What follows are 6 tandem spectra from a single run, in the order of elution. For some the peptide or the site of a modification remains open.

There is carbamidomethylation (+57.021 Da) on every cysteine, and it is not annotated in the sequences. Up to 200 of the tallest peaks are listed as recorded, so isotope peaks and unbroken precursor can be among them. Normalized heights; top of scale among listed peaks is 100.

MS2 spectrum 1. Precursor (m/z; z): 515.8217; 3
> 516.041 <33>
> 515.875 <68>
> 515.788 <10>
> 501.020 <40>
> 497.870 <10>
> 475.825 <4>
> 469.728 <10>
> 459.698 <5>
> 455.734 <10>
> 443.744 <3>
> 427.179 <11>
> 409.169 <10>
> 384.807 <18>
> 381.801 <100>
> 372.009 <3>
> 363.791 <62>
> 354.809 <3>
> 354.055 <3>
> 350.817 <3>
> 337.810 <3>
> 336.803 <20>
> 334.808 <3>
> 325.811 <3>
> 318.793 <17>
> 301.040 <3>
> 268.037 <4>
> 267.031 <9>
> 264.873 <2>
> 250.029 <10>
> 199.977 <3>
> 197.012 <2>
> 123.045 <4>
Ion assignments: no ion series assigned
Putative peptide: no peptide assigned
Measured neutral mass: 1544.443 Da

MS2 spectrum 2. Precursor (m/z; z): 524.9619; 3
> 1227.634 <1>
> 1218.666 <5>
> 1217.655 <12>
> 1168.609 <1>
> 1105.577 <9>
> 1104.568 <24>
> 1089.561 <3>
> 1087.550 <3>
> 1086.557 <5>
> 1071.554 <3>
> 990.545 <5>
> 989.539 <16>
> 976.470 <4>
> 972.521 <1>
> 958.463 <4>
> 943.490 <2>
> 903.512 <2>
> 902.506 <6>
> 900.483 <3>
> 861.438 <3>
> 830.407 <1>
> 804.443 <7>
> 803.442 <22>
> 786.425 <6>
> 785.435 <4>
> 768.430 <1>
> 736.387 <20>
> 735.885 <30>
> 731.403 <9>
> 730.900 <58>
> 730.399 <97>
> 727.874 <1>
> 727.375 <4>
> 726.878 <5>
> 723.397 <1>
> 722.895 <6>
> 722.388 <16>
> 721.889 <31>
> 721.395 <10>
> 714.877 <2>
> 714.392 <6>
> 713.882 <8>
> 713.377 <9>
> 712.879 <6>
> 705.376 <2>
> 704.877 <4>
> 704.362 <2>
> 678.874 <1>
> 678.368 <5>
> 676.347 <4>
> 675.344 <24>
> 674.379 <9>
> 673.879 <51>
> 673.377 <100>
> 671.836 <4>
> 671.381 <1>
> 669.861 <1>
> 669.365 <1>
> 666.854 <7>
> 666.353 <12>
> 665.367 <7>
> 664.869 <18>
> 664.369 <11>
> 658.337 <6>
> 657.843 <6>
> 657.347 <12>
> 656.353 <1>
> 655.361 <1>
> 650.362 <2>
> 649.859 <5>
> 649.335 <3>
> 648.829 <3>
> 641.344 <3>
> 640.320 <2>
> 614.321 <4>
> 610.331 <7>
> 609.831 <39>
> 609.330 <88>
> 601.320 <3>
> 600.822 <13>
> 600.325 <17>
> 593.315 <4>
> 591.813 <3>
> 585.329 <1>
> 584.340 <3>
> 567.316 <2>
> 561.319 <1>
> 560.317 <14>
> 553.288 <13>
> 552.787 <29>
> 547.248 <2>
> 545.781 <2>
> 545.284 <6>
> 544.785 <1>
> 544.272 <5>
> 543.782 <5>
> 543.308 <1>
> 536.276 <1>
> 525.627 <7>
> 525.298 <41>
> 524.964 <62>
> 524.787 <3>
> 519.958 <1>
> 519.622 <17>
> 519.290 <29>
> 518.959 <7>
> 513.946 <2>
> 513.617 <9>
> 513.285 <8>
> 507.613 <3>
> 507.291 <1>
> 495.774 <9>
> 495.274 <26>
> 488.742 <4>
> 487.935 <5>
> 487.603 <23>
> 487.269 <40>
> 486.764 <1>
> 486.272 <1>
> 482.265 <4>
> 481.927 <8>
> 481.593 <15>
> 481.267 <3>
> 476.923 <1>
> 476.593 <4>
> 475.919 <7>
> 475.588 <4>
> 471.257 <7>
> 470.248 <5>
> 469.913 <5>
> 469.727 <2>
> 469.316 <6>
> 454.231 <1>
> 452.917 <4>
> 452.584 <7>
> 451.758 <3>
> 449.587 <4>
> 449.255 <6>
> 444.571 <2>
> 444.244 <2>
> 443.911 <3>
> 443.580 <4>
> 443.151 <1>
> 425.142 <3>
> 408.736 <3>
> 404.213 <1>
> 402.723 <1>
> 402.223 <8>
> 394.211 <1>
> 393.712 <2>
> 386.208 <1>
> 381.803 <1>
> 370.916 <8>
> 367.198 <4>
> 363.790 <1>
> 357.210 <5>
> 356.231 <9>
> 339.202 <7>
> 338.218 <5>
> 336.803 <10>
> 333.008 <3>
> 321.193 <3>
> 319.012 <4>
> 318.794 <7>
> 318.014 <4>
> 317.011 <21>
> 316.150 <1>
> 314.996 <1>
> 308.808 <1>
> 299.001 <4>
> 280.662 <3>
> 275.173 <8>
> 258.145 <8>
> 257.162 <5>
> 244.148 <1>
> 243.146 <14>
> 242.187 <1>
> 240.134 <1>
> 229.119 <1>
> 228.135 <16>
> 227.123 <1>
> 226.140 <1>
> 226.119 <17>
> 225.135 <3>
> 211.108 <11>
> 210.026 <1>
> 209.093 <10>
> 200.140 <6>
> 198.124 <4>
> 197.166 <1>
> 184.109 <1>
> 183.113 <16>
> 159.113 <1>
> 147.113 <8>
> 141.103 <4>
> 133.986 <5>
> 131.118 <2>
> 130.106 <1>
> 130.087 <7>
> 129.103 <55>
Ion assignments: no ion series assigned
Putative peptide: no peptide assigned
Measured neutral mass: 1571.864 Da

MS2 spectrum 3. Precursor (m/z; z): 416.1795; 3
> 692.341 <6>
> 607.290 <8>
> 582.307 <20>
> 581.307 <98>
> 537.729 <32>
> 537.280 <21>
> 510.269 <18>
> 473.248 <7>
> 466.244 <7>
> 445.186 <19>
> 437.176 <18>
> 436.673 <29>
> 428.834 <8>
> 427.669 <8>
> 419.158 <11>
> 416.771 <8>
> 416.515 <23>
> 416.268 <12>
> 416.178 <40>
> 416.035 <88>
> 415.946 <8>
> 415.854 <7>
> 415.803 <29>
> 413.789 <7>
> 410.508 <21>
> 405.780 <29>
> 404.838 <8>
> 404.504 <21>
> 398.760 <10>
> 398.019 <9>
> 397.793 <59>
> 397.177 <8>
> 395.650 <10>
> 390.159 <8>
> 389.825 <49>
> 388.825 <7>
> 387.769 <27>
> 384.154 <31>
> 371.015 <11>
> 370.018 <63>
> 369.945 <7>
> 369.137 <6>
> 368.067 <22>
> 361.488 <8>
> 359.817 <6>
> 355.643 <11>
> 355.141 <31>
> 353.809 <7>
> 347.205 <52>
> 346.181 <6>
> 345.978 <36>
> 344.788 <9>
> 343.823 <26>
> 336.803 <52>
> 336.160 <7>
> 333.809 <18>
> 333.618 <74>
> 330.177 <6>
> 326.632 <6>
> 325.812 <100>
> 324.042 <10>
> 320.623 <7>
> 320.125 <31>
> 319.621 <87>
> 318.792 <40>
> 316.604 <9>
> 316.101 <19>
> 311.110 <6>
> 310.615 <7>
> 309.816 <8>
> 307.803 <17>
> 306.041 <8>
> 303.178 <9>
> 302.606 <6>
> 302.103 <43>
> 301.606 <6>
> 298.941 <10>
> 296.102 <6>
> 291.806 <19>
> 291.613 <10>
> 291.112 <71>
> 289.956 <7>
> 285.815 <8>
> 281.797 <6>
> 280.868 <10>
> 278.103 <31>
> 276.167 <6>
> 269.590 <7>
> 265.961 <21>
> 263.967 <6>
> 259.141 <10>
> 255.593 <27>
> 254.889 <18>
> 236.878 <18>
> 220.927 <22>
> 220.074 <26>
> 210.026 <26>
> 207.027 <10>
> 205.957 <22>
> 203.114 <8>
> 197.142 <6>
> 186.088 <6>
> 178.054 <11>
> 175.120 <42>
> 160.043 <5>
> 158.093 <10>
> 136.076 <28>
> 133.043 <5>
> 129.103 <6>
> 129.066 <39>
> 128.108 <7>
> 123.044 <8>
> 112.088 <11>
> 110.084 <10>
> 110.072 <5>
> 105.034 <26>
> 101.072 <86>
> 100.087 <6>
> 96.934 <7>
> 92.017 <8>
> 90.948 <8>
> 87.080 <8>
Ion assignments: no ion series assigned
Putative peptide: unknown
Measured neutral mass: 1245.517 Da

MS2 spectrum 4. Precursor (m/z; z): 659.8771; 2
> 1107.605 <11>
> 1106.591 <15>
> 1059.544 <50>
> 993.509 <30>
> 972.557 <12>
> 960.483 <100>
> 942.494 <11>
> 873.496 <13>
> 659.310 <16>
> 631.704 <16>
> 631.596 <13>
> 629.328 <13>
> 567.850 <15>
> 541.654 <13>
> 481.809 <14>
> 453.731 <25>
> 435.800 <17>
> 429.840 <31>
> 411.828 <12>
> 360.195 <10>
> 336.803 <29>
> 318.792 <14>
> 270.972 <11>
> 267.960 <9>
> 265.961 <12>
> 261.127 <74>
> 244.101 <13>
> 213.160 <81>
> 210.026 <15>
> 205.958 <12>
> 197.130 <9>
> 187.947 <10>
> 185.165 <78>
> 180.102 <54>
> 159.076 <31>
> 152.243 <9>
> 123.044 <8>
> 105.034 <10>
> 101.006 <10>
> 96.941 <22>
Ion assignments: no ion series assigned
Putative peptide: none found
Measured neutral mass: 1317.740 Da

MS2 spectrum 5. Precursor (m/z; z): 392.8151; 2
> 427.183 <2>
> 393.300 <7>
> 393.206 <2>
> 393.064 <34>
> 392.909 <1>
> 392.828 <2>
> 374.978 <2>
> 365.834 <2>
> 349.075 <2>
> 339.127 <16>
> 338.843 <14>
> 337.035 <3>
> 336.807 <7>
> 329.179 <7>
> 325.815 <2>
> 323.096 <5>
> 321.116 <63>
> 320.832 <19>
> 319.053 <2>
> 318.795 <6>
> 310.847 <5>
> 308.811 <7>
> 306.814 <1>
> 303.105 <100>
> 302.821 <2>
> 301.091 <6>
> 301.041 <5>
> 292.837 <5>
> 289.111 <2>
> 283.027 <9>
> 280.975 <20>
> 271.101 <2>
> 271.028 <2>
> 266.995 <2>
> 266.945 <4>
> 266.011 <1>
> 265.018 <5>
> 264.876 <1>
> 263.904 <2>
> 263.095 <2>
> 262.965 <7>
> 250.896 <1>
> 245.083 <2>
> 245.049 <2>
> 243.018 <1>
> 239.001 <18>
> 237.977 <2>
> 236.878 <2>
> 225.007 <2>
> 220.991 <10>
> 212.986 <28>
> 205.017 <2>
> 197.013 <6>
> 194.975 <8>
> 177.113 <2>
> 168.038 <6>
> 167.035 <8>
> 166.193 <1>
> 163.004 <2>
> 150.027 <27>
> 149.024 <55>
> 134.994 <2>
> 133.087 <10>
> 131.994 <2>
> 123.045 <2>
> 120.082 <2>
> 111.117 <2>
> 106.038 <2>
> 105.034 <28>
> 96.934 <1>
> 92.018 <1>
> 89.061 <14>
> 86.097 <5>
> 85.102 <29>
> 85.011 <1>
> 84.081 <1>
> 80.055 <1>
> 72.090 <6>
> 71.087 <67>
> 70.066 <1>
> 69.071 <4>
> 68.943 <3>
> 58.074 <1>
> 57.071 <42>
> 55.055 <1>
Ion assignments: no ion series assigned
Putative peptide: none found
Measured neutral mass: 783.616 Da

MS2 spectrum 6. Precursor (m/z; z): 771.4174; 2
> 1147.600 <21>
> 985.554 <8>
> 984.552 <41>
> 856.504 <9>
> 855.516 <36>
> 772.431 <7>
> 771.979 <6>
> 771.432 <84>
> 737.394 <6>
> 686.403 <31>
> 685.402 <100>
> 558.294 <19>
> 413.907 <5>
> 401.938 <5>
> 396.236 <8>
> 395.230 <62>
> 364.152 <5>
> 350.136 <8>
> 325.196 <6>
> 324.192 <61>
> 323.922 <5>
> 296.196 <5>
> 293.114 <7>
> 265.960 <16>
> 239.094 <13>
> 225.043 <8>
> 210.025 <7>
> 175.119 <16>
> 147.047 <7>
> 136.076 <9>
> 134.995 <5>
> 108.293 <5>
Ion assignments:
175.12,y1 +R
685.40,y6
855.52,y8 +GI
984.55,y9 +E
1147.60,y10 +Y
324.19,b3 +[-17.0265]-QLV
395.23,b4 +A
558.29,b5 +Y
296.20,a3
293.11,int(YE)
350.14,int(YEG)
364.15,int(AYE)
136.08,Y immonium
325.20,b3 M+1
396.24,b4 M+1
686.40,y6 M+1
985.55,y9 M+1
Putative peptide: [-17.0265]-QLVAYEGIPTNVVR (very likely, 90%)
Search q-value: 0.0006; Measured neutral mass: 1540.820 Da

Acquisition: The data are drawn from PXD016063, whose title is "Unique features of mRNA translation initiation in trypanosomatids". Organisms in this study: Leishmania tarentolae and Trypanosoma cruzi strain CL Brener. The study determines the cryo-EM structure of the 43S pre-initiation complex from Trypanosoma cruzi and compares features with mammals. Mass spectrometry identified the protein composition of purified initiation complexes, including a kinetoplastid-specific DDX60-like helicase. Proteins precipitated with ammonium acetate in methanol, trypsin digested, analysed by nanoLC-MS/MS on a Q Exactive Plus with EASY-nLC 1000. For digestion, trypsin was used.